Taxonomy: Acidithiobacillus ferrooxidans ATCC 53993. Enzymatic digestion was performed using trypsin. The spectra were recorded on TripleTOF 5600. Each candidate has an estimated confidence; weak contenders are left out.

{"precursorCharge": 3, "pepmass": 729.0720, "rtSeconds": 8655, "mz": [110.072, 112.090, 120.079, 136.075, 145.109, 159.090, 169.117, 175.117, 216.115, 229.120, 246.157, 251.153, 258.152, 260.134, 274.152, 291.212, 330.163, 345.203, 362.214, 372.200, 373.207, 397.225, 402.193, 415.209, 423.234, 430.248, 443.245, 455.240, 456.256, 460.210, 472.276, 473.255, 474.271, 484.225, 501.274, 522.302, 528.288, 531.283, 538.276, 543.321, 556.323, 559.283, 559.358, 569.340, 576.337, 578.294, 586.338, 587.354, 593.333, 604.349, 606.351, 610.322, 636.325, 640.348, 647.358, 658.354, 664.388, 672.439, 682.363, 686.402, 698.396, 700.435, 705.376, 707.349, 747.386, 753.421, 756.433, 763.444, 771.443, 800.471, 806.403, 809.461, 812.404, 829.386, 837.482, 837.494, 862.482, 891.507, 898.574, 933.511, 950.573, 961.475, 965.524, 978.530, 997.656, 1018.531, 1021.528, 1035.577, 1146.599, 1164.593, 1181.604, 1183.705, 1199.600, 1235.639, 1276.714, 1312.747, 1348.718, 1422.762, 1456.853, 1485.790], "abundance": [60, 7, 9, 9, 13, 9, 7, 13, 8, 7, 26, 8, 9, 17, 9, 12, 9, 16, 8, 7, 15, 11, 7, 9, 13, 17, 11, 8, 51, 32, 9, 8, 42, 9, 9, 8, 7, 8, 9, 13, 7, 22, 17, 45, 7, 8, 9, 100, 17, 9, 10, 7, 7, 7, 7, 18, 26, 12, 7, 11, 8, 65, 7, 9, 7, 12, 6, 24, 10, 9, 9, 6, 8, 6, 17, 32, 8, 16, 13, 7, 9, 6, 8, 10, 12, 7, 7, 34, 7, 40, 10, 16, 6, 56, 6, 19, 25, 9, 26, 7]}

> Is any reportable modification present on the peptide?
Yep: an iTRAQ 4-plex tag on the N-terminus.

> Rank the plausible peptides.
[iTRAQ4plex]-DLTLIHLAEGSQVAAVFTR 99%

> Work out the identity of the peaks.
- y1, 175.117
- y3, 423.234
- y4, 522.302
- y5, 593.333
- y6, 664.388
- y7, 763.444
- y8, 891.507
- y9, 978.530
- y10, 1035.577
- y11, 1164.593
- y12, 1235.639
- y13, 1348.718
- y14, 1485.790
- b1, 260.134
- b3, 474.271
- b4, 587.354
- b5, 700.435
- b6, 837.494
- b7, 950.573
- b10++, 604.349
- b12, 1422.762
- y2-H2O, 258.152
- y6-NH3, 647.358
- y10-NH3, 1018.531
- y11-H2O, 1146.599
- b3-H2O, 456.256
- b4-H2O, 569.340
- b11-H2O, 1276.714
- a4, 559.358
- a5, 672.439
- H immonium, 110.072
- F immonium, 120.079
- cleaved tag, 145.109

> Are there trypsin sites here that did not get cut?
Zero missed sites.

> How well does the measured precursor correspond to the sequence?
Theory gives m/z 729.0748; the error is then -3.8 ppm.

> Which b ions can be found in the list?
b1, b3, b4, b5, b6, b7, b10 and b12.

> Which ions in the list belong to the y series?
y1, y3, y4, y5, y6, y7, y8, y9, y10, y11, y12, y13 and y14.